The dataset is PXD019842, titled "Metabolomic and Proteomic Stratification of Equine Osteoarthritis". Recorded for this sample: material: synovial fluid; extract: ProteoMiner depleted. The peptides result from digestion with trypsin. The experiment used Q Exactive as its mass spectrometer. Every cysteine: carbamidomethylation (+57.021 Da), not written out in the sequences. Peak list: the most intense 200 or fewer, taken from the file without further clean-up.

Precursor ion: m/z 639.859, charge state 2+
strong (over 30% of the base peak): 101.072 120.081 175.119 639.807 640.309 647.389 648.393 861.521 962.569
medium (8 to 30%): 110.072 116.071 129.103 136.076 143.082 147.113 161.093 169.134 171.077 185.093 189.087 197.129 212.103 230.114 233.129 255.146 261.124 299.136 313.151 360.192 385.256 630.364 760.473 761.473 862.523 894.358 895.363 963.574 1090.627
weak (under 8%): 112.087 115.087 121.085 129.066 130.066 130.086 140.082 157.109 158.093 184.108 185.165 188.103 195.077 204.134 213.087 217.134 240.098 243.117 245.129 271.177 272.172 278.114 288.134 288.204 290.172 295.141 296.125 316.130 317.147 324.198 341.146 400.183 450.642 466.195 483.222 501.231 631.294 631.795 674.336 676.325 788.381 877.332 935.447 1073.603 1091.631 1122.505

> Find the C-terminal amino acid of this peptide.
That is arginine (R).

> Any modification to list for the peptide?
Nope.

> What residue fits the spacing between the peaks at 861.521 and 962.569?
Difference 101.048, in line with threonine (T) (residue mass 101.048).

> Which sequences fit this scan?
STQTTIPYVLR
Confidence: 0.99
Lower-ranked matches: none

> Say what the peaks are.
101.072 imm(Q) | 112.087 imm(R-NH3) | 136.076 imm(Y) | 157.109 y1-H2O | 158.093 y1-NH3 | 161.093 a2 | 171.077 b2-H2O | 175.119 y1 | 189.087 b2 | 212.103 internal TQ-H2O | 230.114 internal TQ | 233.129 internal PY-CO | 261.124 internal PY | 271.177 y2-NH3 | 288.204 y2 | 299.136 b3-H2O | 317.147 b3 | 324.198 y5++ | 360.192 internal PYV | 400.183 b4-H2O | 501.231 b5-H2O | 630.364 y5-NH3 | 647.389 y5 | 648.393 y5 isotope | 760.473 y6 | 761.473 y6 isotope | 861.521 y7 | 862.523 y7 isotope | 962.569 y8 | 963.574 y8 isotope | 1073.603 y9-NH3 | 1090.627 y9 | 1091.631 y9 isotope

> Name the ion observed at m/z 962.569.
The peak at m/z 962.569 comes from y8, that is, the last 8 residues (TTIPYVLR), charge 1+.

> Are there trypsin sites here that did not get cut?
It has none.

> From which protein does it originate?
Fibrinogen gamma chain (FGG, F6W2Y1), residues 270 to 280.

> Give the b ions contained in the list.
b2 and b3.